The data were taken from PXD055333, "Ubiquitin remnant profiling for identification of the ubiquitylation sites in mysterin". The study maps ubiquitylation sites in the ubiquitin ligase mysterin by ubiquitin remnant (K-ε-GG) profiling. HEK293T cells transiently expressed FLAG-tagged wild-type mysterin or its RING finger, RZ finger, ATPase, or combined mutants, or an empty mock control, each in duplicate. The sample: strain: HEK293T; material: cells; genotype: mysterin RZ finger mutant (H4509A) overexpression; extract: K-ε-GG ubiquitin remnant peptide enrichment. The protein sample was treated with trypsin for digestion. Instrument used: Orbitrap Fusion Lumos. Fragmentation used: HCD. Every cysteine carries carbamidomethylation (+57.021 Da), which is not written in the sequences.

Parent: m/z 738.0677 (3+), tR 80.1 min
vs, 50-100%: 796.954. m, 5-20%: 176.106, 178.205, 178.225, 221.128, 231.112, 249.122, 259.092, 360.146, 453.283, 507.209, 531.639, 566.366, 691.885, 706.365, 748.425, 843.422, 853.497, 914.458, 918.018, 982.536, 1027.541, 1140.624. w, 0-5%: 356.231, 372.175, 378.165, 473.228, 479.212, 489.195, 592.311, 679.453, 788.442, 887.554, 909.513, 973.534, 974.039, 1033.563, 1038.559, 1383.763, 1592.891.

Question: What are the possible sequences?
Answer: FTEEIPLK[GG]ILAHNNFVGR (confidence 99%)

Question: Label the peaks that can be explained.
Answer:
- y6, 706.37
- y7, 843.42
- y8, 914.46
- y9, 1027.54
- y10, 1140.62
- y11^2, 691.89
- y12^2, 748.43
- y13, 1592.89
- y13^2, 796.95
- y14^2, 853.50
- y15^2, 918.02
- y16^2, 982.54
- b2, 249.12
- b3, 378.17
- b4, 507.21
- y13-NH3^2, 788.44
- y15-NH3^2, 909.51
- y16-H2O^2, 973.53
- b2-H2O, 231.11
- b4-H2O, 489.20
- a2, 221.13
- a4, 479.21
- internal EE, 259.09
- internal LK[GG], 356.23
- internal EEI, 372.18
- internal PLK[GG], 453.28
- internal IPLK[GG], 566.37
- internal PLK[GG]IL, 679.45
- y16-H2O^2 M+1, 974.04

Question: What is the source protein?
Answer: Insulin-like growth factor 2 mRNA-binding protein 3 (IGF2BP3, O00425), residues 273 to 290.

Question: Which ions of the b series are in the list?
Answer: b2, b3 and b4.

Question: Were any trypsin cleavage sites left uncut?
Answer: Zero missed sites.

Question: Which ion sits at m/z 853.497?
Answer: That's y14^2 at m/z 853.497, in other words the last 14 residues (IPLKILAHNNFVGR), charge 2+.